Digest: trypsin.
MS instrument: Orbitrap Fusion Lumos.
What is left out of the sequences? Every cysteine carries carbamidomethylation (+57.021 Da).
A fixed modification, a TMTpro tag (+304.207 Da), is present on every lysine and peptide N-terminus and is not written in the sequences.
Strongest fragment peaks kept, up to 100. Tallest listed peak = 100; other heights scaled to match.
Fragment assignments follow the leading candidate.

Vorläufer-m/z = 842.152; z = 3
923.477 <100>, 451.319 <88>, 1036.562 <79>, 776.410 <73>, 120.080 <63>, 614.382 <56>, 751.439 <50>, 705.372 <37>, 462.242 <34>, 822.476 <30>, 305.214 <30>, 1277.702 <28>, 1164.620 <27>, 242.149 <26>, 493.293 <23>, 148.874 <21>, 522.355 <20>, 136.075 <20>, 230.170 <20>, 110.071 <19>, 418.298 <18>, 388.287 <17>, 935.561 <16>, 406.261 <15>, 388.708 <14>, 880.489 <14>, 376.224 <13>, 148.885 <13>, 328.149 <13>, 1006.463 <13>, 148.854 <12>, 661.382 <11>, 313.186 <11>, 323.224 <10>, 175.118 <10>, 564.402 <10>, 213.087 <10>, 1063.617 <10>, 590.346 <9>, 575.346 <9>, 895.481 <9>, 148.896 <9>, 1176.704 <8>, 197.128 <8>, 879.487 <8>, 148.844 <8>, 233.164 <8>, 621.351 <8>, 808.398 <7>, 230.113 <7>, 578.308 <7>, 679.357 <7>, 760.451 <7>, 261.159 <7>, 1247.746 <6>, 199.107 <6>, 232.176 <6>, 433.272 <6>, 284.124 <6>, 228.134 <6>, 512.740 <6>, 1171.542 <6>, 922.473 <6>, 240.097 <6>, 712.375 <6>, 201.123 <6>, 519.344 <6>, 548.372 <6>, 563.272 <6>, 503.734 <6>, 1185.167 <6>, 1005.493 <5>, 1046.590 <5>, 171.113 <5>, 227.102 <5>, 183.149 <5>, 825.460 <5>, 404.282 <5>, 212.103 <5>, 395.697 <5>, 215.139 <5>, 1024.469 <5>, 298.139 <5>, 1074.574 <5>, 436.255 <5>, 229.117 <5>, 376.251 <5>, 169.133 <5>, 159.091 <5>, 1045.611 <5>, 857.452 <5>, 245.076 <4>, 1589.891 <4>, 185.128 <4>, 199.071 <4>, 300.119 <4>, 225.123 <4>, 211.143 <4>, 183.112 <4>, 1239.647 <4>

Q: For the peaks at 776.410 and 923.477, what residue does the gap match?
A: Observed 147.067, residue mass 147.068, matched to phenylalanine (F).

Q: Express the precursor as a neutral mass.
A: Result 2523.434 Da; calc: (m/z − 1.00728) × 3.

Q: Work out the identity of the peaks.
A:
451.32 y1 +K
614.38 y2 +Y
751.44 y3 +H
376.22 y3^2
822.48 y4 +A
935.56 y5 +L
1063.62 y6 +Q
1176.70 y7 +L
1247.75 y8 +A
406.26 b1 +T
493.29 b2 +S
590.35 b3 +P
705.37 b4 +D
776.41 b5 +A
923.48 b6 +F
1036.56 b7 +I
1164.62 b8 +Q
1277.70 b9 +L
1589.89 b12 +ALQ
1046.59 y6-17
895.48 a6
185.13 LA internal
213.09 PD internal
233.16 FI-28 internal
242.15 IQ internal
261.16 FI internal
284.12 PDA internal
300.12 SPD internal
313.19 QLA internal
110.07 immonium H
120.08 immonium F
136.08 immonium Y
305.21 tag ion

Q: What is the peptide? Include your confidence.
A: TSPDAFIQLALQLAHYK
Confidence: confident

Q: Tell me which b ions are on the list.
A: b1, b2, b3, b4, b5, b6, b7, b8, b9 and b12.

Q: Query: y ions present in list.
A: y1, y2, y3, y4, y5, y6, y7 and y8.

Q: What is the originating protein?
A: Carnitine O-palmitoyltransferase 1, liver isoform (Cpt1a, P97742), residues 564 to 580.